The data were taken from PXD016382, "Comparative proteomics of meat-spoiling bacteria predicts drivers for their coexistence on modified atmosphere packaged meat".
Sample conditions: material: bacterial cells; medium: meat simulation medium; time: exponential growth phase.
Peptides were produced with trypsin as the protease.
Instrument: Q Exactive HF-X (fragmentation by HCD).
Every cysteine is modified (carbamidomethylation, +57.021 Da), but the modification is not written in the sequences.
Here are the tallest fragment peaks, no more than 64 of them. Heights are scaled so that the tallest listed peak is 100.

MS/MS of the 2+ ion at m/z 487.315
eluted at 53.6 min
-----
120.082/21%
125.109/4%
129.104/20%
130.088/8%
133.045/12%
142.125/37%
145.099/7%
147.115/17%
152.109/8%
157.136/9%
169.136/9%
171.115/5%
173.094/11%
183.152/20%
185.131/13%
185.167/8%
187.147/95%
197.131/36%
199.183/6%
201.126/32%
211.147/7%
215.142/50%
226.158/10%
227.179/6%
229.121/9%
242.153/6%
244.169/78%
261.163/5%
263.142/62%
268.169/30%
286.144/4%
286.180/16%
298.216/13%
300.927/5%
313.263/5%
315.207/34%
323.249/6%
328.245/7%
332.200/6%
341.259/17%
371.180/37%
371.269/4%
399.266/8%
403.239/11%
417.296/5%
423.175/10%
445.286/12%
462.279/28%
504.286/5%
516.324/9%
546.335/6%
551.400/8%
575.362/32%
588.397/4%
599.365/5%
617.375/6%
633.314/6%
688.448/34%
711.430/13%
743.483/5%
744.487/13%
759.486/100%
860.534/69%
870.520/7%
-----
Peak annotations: 147.115 -> y1, 244.169 -> y2, 315.207 -> y3, 462.279 -> y4, 575.362 -> y5, 688.448 -> y6, 759.486 -> y7, 860.534 -> y8, 215.142 -> b2, 286.180 -> b3, 399.266 -> b4, 129.104 -> y1-H2O, 130.088 -> y1-NH3, 226.158 -> y2-H2O, 197.131 -> b2-H2O, 268.169 -> b3-H2O, 187.147 -> a2, 371.269 -> a4, 145.099 -> int(TA-CO), 157.136 -> int(AL-CO), 173.094 -> int(TA), 185.131 -> int(AL), 199.183 -> int(LL-CO), 227.179 -> int(LL), 261.163 -> int(LF), 298.216 -> int(ALL), 332.200 -> int(LFA), 445.286 -> int(ALLF), 120.082 -> F immonium
Assignment: ITALLFAPK
How sure: near certain, 99%
Runners-up: -
Modifications: none | Bonds covered: 8 of 8 | Peptide ends: one end was not made by the enzyme | Order not shown by the fragments: none